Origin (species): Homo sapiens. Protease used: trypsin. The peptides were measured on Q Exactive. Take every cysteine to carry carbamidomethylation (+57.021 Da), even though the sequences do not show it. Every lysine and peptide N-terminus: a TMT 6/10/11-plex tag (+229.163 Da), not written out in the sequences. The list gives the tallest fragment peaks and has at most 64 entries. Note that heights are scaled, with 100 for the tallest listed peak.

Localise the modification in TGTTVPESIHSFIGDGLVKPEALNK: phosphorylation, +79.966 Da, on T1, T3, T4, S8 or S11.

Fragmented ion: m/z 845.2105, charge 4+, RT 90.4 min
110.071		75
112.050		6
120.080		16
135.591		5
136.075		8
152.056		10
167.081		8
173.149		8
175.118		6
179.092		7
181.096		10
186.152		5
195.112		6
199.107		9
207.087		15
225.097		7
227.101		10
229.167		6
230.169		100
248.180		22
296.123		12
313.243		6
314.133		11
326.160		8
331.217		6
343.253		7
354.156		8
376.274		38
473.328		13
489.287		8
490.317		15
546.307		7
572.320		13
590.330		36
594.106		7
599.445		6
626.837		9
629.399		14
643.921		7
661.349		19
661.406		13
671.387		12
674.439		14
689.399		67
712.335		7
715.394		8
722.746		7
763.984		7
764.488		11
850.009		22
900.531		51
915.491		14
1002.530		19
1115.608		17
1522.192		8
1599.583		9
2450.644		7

For b10²⁺ at 626.837, b8 at 1002.530 and b9 at 1115.608, S11 gives a match and placement on S8 gives none. Modification at S11 explains b4 at 590.330, b5 at 689.399 and b8 at 1002.530; modification at T4 does not. Compatible with b4 at 590.330, b5 at 689.399 and b8 at 1002.530: S11. Not compatible: T3. The modification is placed on S11, which gives TGTTVPESIHS[Phospho]FIGDGLVKPEALNK.

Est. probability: 0.99
Fragment annotation: y1 at 376.27, y2 at 490.32, y4 at 674.44, y6 at 900.53, y7²⁺ at 629.40, y10²⁺ at 763.98, y12²⁺ at 850.01, b1 at 331.22, b3 at 489.29, b4 at 590.33, b5 at 689.40, b7 at 915.49, b8 at 1002.53, b9 at 1115.61, b10²⁺ at 626.84, b4-H2O at 572.32, b5-H2O at 671.39, b11-H3PO4²⁺ at 661.35, a5 at 661.41, internal PE-CO at 199.11, internal PE at 227.10, internal PES-H2O at 296.12, internal PES at 314.13, immonium H at 110.07, immonium F at 120.08, tag ion at 230.17, y10²⁺+i at 764.49